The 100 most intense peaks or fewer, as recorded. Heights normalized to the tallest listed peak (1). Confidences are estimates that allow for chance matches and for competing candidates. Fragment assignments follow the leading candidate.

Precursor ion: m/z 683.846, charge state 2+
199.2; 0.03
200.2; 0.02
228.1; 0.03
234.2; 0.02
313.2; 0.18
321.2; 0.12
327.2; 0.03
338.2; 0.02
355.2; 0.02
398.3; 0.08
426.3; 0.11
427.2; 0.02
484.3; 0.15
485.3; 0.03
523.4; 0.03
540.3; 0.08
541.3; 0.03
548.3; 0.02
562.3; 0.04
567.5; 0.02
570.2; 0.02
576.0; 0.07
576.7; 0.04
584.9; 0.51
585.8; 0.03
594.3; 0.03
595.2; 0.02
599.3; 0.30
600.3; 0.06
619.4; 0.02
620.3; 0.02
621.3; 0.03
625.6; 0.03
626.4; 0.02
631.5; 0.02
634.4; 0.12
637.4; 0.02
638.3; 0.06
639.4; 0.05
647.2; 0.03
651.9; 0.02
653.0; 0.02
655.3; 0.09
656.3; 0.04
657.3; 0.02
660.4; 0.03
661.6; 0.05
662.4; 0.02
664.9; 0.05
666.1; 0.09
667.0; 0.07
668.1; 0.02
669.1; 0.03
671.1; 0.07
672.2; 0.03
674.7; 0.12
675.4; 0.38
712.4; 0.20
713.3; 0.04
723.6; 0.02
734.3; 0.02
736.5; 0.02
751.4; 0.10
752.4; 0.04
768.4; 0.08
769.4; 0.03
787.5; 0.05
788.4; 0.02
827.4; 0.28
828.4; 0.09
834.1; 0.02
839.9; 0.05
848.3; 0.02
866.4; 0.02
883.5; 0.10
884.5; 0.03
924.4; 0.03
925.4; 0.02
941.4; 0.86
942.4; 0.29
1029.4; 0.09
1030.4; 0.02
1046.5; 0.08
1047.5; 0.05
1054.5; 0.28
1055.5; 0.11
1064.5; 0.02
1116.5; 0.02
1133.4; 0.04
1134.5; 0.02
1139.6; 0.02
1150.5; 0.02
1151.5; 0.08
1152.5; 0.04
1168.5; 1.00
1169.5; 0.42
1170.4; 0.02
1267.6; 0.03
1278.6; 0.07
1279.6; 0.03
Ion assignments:
1168.5 → y10
941.4 → y8
584.9 → y10++
1169.5 → y10 iso1
599.3 → y5
942.4 → y8 iso1
1054.5 → y9
827.4 → y7
712.4 → y6
313.2 → b3
484.3 → y4
634.4 → y11++
321.2 → y3
674.7 → p-H2O++
426.3 → b4
1055.5 → y9 iso1
883.5 → b8
751.4 → b7-NH3
655.3 → b6
1029.4 → b9-NH3
828.4 → y7 iso1
768.4 → b7
1046.5 → b9
540.3 → b5
1151.5 → y10-NH3
398.3 → a4
638.3 → b6-NH3
600.3 → y5 iso1
1047.5 → b9 iso1
713.3 → y6 iso1
752.4 → b7-NH3 iso1
1152.5 → y10-NH3 iso1
656.3 → b6 iso1
924.4 → y8-NH3
485.3 → y4 iso1
769.4 → b7 iso1
523.4 → b5-NH3
199.2 → b2
884.5 → b8 iso1
1267.6 → y11
541.3 → b5 iso1
637.4 → b6-H2O
1116.5 → b10-NH3
427.2 → b4 iso1
1030.4 → b9-NH3 iso1
866.4 → b8-NH3
1150.5 → y10-H2O
925.4 → y8-NH3 iso1
Call: VVNLNDIDYSSK (99%)
PTMs: none
Chemical formula: C59H95N15O22
Calculated monoisotopic mass: 1365.6776 Da
Precursor neutral mass: 1365.677 Da
Residues whose order the peaks leave open: S10-K12

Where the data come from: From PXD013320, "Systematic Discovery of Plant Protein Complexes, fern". Sample: Ceratopteris richardii. Experimental condition: run type: fraction series; material: frond extract; extract: native extract, size exclusion chromatography. Digestion enzyme: trypsin. Instrument: Orbitrap Fusion. Fragment masses are of low resolution, good to about 0.5 m/z.